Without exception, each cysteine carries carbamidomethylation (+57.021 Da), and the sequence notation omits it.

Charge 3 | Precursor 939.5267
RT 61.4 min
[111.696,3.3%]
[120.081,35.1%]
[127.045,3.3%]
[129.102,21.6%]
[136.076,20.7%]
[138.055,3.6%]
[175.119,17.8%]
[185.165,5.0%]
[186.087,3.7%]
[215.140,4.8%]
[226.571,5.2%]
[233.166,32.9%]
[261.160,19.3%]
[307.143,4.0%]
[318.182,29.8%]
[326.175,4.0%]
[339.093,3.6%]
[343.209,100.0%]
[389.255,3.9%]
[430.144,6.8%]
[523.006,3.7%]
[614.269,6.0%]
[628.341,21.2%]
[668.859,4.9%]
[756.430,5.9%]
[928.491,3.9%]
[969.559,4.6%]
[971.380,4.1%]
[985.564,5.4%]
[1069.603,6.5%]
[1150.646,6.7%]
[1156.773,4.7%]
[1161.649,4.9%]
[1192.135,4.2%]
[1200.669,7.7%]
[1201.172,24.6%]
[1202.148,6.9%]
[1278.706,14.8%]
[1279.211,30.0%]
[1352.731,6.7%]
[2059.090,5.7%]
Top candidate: IFGVTTLDIVRANTFVAELKGLDPAR (prob. 90%)
Mods: none; Calculated mass: 2815.5596 Da; Mass error: -0.5 ppm; Matched intensity: 65%; Cleavages seen: 9 of 25; Organism: Homo sapiens
Annotation: 120.081 Imm-F, 175.119 y1, 186.087 int. AN, 215.140 int. TL, 233.166 a2, 261.160 b2, 318.182 b3, 343.209 y3, 628.341 y6, 756.430 y7, 985.564 y18 2+, 1069.603 y10, 1200.669 y22 2+, 1278.706 y24 2+, 1279.211 y24 2+ isotope

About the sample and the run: Sample source (organism): Homo sapiens. Sample conditions: material: ejaculated spermatozoa. Proteolytic enzyme: trypsin. The spectra were recorded with HCD fragmentation.